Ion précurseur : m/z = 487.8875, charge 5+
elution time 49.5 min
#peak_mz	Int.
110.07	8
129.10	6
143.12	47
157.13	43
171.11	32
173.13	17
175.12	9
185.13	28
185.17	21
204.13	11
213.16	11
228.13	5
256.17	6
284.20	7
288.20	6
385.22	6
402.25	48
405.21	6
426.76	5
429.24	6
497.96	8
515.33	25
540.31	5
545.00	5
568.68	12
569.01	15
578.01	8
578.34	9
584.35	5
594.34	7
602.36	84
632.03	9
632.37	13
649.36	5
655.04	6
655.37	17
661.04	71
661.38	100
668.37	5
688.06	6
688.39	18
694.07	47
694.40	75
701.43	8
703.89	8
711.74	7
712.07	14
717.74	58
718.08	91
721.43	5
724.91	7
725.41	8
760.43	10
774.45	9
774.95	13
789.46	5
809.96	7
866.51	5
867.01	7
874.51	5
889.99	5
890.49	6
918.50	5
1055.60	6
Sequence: VALAVSLNLRTFLRLQPHSNGK selected as M+1, probability 90%
Mods: none
Molecular formula: C109H184N34O29
Calculated monoisotopic mass: 2433.3968 Da
Share of listed intensity explained: 51%
Source protein: Mevalonate kinase (MVK, Q03426)
Neutral mass: 2434.401 Da (M+1 peak)
Peak identities: 110.07: Imm-H | 129.10: y1-H2O | 143.12: a2 | 171.11: b2 | 204.13: y2 | 256.17: int ALA | 284.20: b3 | 405.21: y4 | 594.34: y15+++ | 632.03: y16+++ | 632.37: y16+++ iso1 | 661.04: y17+++ | 661.38: y17+++ iso1 | 694.07: y18+++ | 694.40: y18+++ iso1 | 717.74: y19+++ | 718.08: y19+++ iso1

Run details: The sample analysed here came from Homo sapiens. The sample was digested using trypsin. The spectra were recorded with HCD fragmentation.